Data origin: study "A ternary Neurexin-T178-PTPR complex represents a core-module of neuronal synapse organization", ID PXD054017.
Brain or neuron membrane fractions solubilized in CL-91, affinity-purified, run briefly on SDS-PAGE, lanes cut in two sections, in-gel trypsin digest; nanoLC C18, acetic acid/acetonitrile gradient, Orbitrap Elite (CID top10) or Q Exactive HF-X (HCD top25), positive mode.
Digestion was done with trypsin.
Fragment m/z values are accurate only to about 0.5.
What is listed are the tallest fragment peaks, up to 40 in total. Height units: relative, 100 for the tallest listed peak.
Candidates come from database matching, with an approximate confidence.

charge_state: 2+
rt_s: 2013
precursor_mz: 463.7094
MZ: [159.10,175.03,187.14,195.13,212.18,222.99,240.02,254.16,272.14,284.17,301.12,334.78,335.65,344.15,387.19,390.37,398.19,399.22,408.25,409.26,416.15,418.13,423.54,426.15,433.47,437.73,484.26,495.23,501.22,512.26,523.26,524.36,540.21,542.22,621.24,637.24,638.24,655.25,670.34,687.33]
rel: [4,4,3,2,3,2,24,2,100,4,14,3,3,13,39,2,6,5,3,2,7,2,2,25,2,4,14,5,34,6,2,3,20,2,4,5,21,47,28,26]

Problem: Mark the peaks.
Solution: y1 (175.03), y2 (272.14), y3 (387.19), y4 (501.22), y5 (687.33), y5^2 (344.15), b2 (240.02), b3 (426.15), b4 (540.21), b5 (655.25), y2-H2O (254.16), y4-NH3 (484.26), y5-NH3 (670.34), b2-NH3 (222.99), b4-NH3 (523.26), b5-H2O (637.24), b5-NH3 (638.24), a2 (212.18), a3 (398.19), imm. W (159.10)

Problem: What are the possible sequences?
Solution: (-17.03)-QQWNDPR - 99%